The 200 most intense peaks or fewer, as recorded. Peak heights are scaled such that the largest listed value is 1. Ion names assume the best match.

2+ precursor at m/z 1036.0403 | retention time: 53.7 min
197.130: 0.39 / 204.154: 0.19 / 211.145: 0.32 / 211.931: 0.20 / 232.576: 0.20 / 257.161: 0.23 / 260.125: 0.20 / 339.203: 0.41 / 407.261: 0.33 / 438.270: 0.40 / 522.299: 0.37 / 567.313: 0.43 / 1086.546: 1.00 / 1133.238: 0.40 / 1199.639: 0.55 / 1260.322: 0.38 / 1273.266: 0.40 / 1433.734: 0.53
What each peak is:
197.130 → b2
211.145 → int PI
339.203 → int PIQ
407.261 → y3
438.270 → b4
522.299 → y4
567.313 → b5
1086.546 → y9
1199.639 → y10
1433.734 → y12
Top hit: VPIQEAYAISNSLYDLFK, probable
PTMs: none
Mass error: -0.6 ppm
Explained intensity: 68%
Residues the ladder does not order: V1-P2, I3-Q4, Y7-A8, S10-Y14, L16-K18

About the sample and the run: Organism(s): Arabidopsis thaliana. The protease used was trypsin.